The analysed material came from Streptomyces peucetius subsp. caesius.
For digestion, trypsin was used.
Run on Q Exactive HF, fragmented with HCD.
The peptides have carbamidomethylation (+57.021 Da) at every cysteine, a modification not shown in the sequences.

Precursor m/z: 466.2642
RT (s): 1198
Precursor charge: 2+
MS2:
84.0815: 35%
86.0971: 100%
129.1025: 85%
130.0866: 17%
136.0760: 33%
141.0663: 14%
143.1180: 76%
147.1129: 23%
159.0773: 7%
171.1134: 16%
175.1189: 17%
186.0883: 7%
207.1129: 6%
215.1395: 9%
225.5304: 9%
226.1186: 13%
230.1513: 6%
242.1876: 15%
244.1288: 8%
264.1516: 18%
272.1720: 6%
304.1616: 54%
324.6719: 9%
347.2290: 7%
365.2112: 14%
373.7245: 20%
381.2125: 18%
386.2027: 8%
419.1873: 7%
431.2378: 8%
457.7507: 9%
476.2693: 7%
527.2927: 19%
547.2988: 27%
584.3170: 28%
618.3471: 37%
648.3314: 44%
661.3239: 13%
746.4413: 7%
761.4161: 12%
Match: GLITKDER
Reliability: firm, 99%
Not ruled out: none in contention
PTMs: none | Precursor error: +0.4 ppm | Source protein: DNA-directed RNA polymerase subunit beta' (rpoC, A0ABY6I9X6) | Position in protein: 758-765 | Species: Streptomyces peucetius | Measured neutral mass: 930.514 Da
Assignments:
m/z 175.1189: y1 +R
m/z 304.1616: y2 +E
m/z 419.1873: y3 +D
m/z 648.3314: y5 +TK
m/z 324.6719: y5++
m/z 761.4161: y6 +I
m/z 381.2125: y6++
m/z 171.1134: b2 +GL
m/z 143.1180: a2
m/z 457.7507: p-NH3++
m/z 215.1395: int IT
m/z 230.1513: int TK
m/z 244.1288: int KD
m/z 84.0815: immonium K-NH3
m/z 86.0971: immonium L/I